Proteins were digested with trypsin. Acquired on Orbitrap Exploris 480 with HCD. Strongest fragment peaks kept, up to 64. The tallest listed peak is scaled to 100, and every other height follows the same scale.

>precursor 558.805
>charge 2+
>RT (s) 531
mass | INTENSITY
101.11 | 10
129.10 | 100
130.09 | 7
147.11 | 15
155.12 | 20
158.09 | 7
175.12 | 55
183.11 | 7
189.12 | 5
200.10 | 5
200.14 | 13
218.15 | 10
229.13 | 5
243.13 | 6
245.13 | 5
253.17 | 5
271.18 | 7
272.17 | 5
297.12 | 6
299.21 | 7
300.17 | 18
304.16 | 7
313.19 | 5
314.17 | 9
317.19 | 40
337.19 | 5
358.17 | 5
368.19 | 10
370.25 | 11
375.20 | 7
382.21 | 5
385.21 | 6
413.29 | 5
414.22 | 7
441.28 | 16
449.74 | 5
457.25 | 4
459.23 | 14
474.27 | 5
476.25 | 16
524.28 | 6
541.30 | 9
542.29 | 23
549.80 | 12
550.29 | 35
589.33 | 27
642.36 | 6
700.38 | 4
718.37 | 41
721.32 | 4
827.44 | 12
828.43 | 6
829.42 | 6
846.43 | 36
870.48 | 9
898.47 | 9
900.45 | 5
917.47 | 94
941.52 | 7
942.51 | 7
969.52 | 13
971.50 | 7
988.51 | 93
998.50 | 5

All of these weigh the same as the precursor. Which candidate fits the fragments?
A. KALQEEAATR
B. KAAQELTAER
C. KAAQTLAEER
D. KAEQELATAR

Option B. Count the b and y ions that match: 5 for A, 11 for B, 8 for C and 5 for D.

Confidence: confident
Explained peaks: 101.11 (a1+) | 158.09 (y1-NH3+) | 175.12 (y1+) | 183.11 (b2-NH3+) | 200.10 (internal-AQ) | 200.14 (b2+) | 243.13 (internal-EL) | 253.17 (b3-H2O+) | 271.18 (b3+) | 304.16 (y2+) | 358.17 (y3-NH3+) | 375.20 (y3+) | 382.21 (b4-NH3+) | 476.25 (y4+) | 549.80 (p-H2O++) | 550.29 (p-NH3++) | 589.33 (y5+) | 718.37 (y6+) | 828.43 (y7-H2O+) | 846.43 (y7+) | 917.47 (y8+) | 988.51 (y9+)
Probable co-eluting peptide: SGERLVGQAAK, charge 2, m/z 558.31; its peaks: 147.11 (y1+) | 218.15 (y2+) | 474.27 (y5+) | 642.36 (b6+) | 827.44 (b8+) | 898.47 (b9+) | 969.52 (b10+)